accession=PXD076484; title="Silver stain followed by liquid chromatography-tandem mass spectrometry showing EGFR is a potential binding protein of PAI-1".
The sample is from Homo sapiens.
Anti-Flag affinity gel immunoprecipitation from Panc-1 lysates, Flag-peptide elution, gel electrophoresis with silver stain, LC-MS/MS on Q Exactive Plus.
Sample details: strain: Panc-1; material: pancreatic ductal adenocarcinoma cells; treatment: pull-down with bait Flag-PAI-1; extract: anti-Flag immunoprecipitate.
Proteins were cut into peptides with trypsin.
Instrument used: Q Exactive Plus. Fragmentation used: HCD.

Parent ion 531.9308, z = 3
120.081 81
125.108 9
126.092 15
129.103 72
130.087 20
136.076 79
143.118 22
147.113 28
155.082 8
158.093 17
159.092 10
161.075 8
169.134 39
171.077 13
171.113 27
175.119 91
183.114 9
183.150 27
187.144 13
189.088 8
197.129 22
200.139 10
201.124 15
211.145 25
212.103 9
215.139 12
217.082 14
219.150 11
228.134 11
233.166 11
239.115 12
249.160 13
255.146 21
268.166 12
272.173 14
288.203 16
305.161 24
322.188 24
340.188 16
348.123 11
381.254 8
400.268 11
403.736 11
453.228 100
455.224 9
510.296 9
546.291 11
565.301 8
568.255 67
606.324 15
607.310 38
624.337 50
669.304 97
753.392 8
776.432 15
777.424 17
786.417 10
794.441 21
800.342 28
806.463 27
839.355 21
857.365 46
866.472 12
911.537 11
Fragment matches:
imm(F) 120.08
a1 143.12
y1-NH3 158.09
b1 171.11
y1 175.12
int(PL-CO) 183.15
int(TD-CO) 189.09
int(NL-CO) 200.14
int(PL) 211.15
int(TD) 217.08
int(NL) 228.13
b2 268.17
y2-NH3 305.16
y2 322.19
int(PLE) 340.19
int(MTD) 348.12
b3 381.25
y3 453.23
b4 510.30
y4 568.26
b5-H2O 606.32
b5-NH3 607.31
b5 624.34
y5 669.30
b7-H2O 776.43
b7 794.44
y6 800.34
y7-H2O 839.36
y7 857.37
Best hit: (+42.01)-KPLENLGMTDMFR (probable)
Chemical formula: C69H112N18O21S2; Mass error: +0.9 ppm; Source protein: Plasminogen activator inhibitor 1 (SERPINE1, P05121); Protein positions: 311-323; Protein's organism: Homo sapiens; Neutral mass: 1592.771 Da; Residues whose order the peaks leave open: none